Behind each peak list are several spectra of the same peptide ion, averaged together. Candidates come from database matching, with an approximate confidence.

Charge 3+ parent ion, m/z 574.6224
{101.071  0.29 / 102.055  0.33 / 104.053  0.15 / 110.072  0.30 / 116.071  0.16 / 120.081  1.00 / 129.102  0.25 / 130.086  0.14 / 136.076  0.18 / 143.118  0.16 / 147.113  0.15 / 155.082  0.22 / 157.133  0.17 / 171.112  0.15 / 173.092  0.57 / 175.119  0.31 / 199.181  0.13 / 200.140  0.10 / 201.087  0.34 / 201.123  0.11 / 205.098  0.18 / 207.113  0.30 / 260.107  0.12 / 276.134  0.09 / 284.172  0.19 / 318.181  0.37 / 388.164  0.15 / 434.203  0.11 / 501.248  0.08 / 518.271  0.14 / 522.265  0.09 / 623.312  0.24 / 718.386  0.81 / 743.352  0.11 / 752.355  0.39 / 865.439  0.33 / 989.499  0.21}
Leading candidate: MQQLQN(+0.98)IIETAFER
Chance of being right: 99%
Modified residues: deamidation on N6
Formula: C74H120N20O25S
Theoretical neutral mass: 1720.8454 Da
Explained intensity: 39%
Bonds covered: 8 of 13
From protein: 2,3,4,5-tetrahydropyridine-2,6-dicarboxylate N-succinyltransferase (dapD, P0A9D8)
Organism: Escherichia coli
Annotation: 101.071 imm Q, 102.055 imm E, 104.053 imm M, 120.081 imm F, 175.119 y1, 260.107 b2, 388.164 b3, 434.203 y3-NH3, 501.248 b4, 522.265 y4, 623.312 y5, 752.355 y6, 865.439 y7

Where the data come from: Source organism: Escherichia coli. Fragmentation used: HCD.